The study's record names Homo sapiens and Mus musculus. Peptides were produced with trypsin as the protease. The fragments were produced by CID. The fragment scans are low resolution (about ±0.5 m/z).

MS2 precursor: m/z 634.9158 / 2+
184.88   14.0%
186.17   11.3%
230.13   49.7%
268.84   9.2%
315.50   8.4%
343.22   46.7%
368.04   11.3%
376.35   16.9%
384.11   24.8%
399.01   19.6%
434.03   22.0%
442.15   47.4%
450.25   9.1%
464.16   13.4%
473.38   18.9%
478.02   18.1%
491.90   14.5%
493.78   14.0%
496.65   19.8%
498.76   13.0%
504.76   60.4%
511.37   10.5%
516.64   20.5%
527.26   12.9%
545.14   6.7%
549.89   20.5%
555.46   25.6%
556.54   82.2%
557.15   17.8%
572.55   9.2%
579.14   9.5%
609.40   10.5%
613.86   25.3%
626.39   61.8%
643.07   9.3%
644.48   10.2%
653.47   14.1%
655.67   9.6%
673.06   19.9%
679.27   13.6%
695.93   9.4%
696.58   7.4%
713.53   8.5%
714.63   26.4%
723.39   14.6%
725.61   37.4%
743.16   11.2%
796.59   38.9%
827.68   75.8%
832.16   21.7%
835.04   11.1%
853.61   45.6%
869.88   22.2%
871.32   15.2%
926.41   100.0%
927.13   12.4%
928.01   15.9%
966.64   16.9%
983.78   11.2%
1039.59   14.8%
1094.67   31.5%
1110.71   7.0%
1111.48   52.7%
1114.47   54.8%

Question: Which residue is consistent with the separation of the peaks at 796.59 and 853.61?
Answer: They sit 57.02 apart, and that matches glycine (G) (residue mass 57.02).

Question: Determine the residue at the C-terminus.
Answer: Residue: arginine (R).

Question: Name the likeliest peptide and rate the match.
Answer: (tmt)-IVLAVAGLQR
Reliability: 99%
Runners-up: none close

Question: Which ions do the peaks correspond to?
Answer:
* 926.41 = y9
* 827.68 = y8
* 442.15 = b2
* 343.22 = b1
* 853.61 = b7
* 796.59 = b6
* 725.61 = b5
* 1094.67 = b9
* 714.63 = y7
* 555.46 = b3
* 473.38 = y4
* 966.64 = b8
* 527.26 = a3 or y5-NH3
* 696.58 = y7-H2O

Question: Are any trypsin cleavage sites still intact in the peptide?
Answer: No site was missed.

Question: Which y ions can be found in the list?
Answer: y4, y7, y8 and y9.

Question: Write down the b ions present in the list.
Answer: b1, b2, b3, b5, b6, b7, b8 and b9.